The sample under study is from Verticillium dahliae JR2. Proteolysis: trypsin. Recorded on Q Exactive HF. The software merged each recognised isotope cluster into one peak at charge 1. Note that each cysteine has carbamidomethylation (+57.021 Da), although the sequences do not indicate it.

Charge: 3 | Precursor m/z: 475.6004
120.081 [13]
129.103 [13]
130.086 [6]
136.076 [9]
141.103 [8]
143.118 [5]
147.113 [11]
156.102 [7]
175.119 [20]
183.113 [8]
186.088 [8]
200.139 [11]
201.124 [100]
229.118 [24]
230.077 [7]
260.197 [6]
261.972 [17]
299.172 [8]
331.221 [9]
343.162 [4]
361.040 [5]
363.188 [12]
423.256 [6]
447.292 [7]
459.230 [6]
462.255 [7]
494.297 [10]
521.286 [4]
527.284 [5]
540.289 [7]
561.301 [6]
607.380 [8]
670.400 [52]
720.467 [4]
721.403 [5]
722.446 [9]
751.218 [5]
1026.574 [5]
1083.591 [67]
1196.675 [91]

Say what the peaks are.
* 201.124 = a2
* 1196.675 = y10
* 1083.591 = y9
* 670.400 = y5
* 229.118 = b2
* 175.119 = y1
* 331.221 = y2
* 299.172 = internal LGQ
* 186.088 = internal GQ
* 540.289 = y4-NH3
* 1026.574 = y8
* 527.284 = b5

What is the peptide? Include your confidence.
  DILGQIDLPERR | secure

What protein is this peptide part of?
Histone acetyltransferase type B catalytic subunit (VDGE_06353, A0A444S0H9), residues 410 to 421; the same sequence is also encoded elsewhere (other genes: 1).

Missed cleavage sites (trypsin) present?
n = 1; after R11.

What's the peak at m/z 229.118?
The peak at m/z 229.118 is the ion b2, which here means the first 2 residues (DI), charge 1+.

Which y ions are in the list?
y1, y2, y5, y8, y9 and y10.